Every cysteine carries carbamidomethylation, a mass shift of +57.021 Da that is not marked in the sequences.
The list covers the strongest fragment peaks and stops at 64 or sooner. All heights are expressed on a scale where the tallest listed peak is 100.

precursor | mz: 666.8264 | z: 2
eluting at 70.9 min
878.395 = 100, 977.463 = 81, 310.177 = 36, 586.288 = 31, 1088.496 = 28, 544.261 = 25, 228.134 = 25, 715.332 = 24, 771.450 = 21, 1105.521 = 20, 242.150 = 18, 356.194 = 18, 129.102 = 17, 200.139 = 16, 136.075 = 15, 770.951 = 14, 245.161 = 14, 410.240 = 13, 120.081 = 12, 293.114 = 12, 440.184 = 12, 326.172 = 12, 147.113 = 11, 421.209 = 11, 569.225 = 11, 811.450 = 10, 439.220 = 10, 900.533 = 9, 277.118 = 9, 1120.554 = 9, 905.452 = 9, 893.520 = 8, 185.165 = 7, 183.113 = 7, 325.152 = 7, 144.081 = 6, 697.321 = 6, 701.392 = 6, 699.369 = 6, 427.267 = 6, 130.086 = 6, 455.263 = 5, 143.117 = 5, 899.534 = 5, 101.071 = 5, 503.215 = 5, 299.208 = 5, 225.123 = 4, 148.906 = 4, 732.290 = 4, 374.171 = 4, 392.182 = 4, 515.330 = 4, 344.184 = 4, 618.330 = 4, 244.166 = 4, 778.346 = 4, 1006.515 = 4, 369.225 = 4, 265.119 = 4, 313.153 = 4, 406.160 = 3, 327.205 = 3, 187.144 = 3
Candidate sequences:
#1 GGLQVYEFEYK (prob. 0.99)
Modified residues: none
Chemical formula: C63H89N13O19
Calculated monoisotopic mass: 1331.6398 Da
Share of listed intensity explained: 72%
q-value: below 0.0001
Species: Pisum sativum
Residues the ladder does not order: G1-L3
Peak identities: 101.071 = imm(Q) | 120.081 = imm(F) | 129.102 = y1-H2O | 130.086 = y1-NH3 | 136.075 = imm(Y) | 147.113 = y1 | 200.139 = a3 | 228.134 = b3 | 242.150 = internal-LQ | 265.119 = internal-YE-CO | 277.118 = internal-EF | 293.114 = internal-YE | 310.177 = y2 | 356.194 = b4 | 374.171 = internal-VYE-H2O | 392.182 = internal-VYE | 406.160 = internal-EFE | 421.209 = y3-H2O | 427.267 = a5 | 439.220 = y3 | 440.184 = internal-YEF | 455.263 = b5 | 544.261 = y8-H2O^2+ | 569.225 = internal-YEFE | 586.288 = y4 | 618.330 = b6 | 697.321 = y5-H2O | 715.332 = y5 | 878.395 = y6 | 977.463 = y7 | 1088.496 = y8-NH3 | 1105.521 = y8

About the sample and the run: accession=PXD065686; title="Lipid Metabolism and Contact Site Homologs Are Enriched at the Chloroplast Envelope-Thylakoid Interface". Origin (species): Lathyrus oleraceus. The sample was digested using trypsin. Acquired on Orbitrap Eclipse.